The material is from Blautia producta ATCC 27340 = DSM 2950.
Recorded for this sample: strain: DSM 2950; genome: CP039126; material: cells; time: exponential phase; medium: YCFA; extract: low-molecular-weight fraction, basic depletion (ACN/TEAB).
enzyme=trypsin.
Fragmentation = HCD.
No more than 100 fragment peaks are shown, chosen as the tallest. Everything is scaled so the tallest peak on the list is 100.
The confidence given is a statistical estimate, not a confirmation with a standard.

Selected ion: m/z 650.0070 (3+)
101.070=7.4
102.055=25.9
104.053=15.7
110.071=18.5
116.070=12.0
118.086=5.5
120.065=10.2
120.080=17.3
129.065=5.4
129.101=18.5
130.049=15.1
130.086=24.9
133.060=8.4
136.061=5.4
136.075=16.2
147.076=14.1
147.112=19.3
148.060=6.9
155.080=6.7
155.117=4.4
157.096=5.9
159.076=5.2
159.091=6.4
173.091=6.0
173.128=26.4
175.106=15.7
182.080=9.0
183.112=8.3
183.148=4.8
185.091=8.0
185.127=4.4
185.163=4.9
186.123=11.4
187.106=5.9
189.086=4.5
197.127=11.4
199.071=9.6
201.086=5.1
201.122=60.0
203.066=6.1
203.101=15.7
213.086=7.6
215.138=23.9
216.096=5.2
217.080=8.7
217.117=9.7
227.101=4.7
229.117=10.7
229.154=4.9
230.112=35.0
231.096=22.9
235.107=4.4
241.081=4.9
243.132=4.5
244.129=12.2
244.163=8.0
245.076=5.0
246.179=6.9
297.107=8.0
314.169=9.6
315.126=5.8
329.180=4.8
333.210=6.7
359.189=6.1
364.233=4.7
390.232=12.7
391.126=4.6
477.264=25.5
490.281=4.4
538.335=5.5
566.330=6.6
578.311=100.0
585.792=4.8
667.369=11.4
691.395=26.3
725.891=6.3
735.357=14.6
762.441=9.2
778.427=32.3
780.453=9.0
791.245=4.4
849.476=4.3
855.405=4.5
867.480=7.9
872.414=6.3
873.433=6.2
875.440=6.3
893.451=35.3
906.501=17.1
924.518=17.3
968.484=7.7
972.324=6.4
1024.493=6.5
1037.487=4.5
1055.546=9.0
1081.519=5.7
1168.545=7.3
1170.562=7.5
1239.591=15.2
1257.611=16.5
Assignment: TTLLHTLSGMDSITSGSVK
P(correct): 0.99
Close rivals: n/a
Modified residues: none; Calculated mass: 1946.9983 Da; Precursor mass error: +0.5 ppm; Precursor neutral mass: 1946.999 Da; Order taken from the database: L3-H5
Fragment matches: 147.112: y(1)+, 246.179: y(2)+, 333.210: y(3)+, 390.232: y(4)+, 477.264: y(5)+, 578.311: y(6)+, 691.395: y(7)+, 778.427: y(8)+, 893.451: y(9)+, 1024.493: y(10)+, 1081.519: y(11)+, 1168.545: y(12)+, 203.101: b(2)+, 566.330: b(5)+, 667.369: b(6)+, 780.453: b(7)+, 867.480: b(8)+, 924.518: b(9)+, 1055.546: b(10)+, 1170.562: b(11)+, 585.792: b(11)++, 1257.611: b(12)+, 129.101: y(1)-H2O+, 130.086: y(1)-NH3+, 229.154: y(2)-NH3+, 187.106: y(4)-NH3++, 875.440: y(9)-H2O+, 185.091: b(2)-H2O+, 762.441: b(7)-H2O+, 849.476: b(8)-H2O+, 906.501: b(9)-H2O+, 1239.591: b(12)-H2O+, 175.106: a(2)+, 538.335: a(5)+, 173.128: internal LS-CO, 183.112: internal LS-H2O, 189.086: internal TS, 197.127: internal TL-H2O, 201.122: internal LS, 203.066: internal DS, 215.138: internal TL, 244.129: internal GSV, 359.189: internal TLSG, 364.233: internal LLH, 391.126: internal SGMD, 104.053: M immonium, 110.071: H immonium